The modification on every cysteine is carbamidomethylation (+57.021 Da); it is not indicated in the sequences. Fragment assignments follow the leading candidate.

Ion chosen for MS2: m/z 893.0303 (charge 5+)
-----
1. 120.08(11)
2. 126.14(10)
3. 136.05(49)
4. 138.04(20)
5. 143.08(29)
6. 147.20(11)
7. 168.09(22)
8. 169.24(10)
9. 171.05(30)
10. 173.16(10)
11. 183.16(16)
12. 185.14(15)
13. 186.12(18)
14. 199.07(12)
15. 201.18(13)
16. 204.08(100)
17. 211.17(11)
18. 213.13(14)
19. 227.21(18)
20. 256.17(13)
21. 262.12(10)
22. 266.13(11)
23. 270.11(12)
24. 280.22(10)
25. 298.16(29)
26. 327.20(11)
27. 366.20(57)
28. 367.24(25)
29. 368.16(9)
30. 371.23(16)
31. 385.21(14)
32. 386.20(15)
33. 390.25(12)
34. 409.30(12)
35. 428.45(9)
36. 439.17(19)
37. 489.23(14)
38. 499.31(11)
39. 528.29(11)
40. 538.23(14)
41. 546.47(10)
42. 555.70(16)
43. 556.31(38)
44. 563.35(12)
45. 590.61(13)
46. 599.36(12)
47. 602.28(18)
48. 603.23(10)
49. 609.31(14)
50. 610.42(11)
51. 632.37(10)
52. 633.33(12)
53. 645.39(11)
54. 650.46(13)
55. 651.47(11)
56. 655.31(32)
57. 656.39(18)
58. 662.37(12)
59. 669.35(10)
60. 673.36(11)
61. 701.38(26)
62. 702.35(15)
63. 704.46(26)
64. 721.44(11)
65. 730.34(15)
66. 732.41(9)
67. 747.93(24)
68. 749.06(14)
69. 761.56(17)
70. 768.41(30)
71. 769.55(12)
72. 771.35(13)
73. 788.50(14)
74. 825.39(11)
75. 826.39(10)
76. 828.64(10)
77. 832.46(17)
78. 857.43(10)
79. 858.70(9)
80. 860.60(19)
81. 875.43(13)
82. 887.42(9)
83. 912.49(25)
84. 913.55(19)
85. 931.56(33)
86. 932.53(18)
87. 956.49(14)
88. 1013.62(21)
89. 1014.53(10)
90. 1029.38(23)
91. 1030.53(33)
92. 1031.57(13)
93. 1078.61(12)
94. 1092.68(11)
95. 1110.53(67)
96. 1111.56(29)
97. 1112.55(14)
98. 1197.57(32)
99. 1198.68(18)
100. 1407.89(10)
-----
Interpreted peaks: immonium F = 120.08, immonium Y = 136.05, a2 = 143.08, y1 = 147.20, b2 = 171.05, y2 = 262.12, b3 = 270.11, b4 = 371.23, y3 = 409.30, b5 = 428.45, y4 = 538.23, b6 = 556.31, y5 = 609.31, b7 = 655.31, b7 M+1 = 656.39, b8 = 768.41, b8 M+1 = 769.55, y7 = 825.39, y8 = 912.49, b9 = 931.56, b9 M+1 = 932.53, y9 or b10-NH3 = 1013.62, b10 = 1030.53, b10 M+1 = 1031.57, y10 = 1110.53, y10 M+1 = 1111.56, y11 = 1197.57, y11 M+1 = 1198.68
Proposed peptide: AVVTGQVLYVPDPEYVSSVESSPSLS[Phospho]PVSPLSPTSSEAEFDK
Est. probability: 0.40
Alternative assignments: AVVTGQVLYVPDPEYVSSVESS[Phospho]PSLSPVSPLSPTSSEAEFDK - 0.15; AVVTGQVLYVPDPEYVSSVESSPSLSPVS[Phospho]PLSPTSSEAEFDK - 0.15; AVVTGQVLYVPDPEYVSSVESSPS[Phospho]LSPVSPLSPTSSEAEFDK - 0.10

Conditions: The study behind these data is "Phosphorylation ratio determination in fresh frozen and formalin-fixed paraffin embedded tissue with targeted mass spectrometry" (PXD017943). Sample: Homo sapiens. Spectrometer: Orbitrap Fusion Lumos. Low-resolution MS/MS; allow 0.5 m/z on fragment masses.